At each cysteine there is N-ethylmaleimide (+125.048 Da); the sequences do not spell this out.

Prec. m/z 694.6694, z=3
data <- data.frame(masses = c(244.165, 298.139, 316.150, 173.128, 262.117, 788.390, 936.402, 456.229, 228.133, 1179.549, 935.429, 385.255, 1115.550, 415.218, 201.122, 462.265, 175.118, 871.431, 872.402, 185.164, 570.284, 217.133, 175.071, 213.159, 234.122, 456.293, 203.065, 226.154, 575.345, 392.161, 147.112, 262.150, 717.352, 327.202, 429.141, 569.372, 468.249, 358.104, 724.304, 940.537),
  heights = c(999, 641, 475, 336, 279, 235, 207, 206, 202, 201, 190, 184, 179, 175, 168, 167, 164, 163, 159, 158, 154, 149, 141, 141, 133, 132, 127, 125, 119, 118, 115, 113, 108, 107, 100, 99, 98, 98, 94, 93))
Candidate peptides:
#1 DSIVLNFNPFM[+15.9949]AFNPDPK - 99%
Mods: oxidation on M11
Chemical formula: C96H140N22O28S
Theoretical neutral mass: 2080.9928 Da
Bond coverage: 10 of 17
Neutral mass: 2080.986 Da
Order not fixed by the main ion series: D1-S2, L5-N8, P9-F10, N14-D16
Ions assigned:
- y1, 147.112
- SI-CO internal, 173.128
- a2, 175.071
- IV-CO internal, 185.164
- SI internal, 201.122
- b2, 203.065
- IV internal, 213.159
- y2-H2O, 226.154
- LN internal, 228.133
- NF-CO internal, 234.122
- y2, 244.165
- NF internal, 262.117
- b3-H2O, 298.139
- b3, 316.150
- VLN internal, 327.202
- PFM[+15.9949] internal, 392.161
- b4, 415.218
- y5, 570.284
- y6, 717.352
- y7, 788.390
- y8-CH4SO, 871.431
- y8, 935.429
- y10-CH4SO, 1115.550
- y10, 1179.549

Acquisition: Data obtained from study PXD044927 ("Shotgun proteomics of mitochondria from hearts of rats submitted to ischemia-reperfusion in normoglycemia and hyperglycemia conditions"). Taxonomy: Rattus norvegicus. Sample details: material: cardiac mitochondria; treatment: ex vivo ischemia-reperfusion; medium: hyperglycemic Krebs-Henseleit buffer. Enzyme used for proteolysis: trypsin. Instrument used: Q Exactive HF.